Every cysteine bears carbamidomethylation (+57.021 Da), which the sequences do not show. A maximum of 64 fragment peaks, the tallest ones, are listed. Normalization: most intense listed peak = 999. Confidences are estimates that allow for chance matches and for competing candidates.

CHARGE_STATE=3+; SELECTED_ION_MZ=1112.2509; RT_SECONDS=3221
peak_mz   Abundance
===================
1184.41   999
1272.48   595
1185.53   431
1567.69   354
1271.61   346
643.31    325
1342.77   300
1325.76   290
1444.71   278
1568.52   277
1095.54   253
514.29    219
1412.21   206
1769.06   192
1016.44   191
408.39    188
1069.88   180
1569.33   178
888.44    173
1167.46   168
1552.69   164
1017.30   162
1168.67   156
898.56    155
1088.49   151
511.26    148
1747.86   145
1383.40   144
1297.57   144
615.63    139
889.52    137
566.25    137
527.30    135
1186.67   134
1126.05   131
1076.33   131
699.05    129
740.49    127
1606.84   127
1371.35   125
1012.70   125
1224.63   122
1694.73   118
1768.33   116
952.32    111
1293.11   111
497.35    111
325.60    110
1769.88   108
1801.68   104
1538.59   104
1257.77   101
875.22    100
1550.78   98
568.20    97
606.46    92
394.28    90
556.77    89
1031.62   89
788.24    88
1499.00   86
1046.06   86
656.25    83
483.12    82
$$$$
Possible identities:
- APAATSTPAPKETATTAPVQTASPAQTTATPAAGAK (0.90)
Molecular formula: C142H236N40O52 | Monoisotopic mass: 3333.7052 Da | Mass error: +7.7 ppm | Share of listed intensity explained: 33% | Cleavages seen: 7 of 35 | From protein: Cell division protein DamX (damX, P11557)
Peak assignments:
y9++ or b5-H2O	394.28
b11++ or y6-NH3	497.35
y6	514.29
y10	888.44
y11	1016.44
b23++	1076.33
y13-NH3	1167.46
y13	1184.41
y13 iso1	1185.53
y14	1271.61
y15	1342.77
b17	1567.69
b17 iso1	1568.52

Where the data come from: Sample origin: Escherichia coli. The sample: material: cells. Cleavage enzyme: trypsin. Setup: LTQ Orbitrap Elite, CID. Fragment m/z values are accurate only to about 0.5.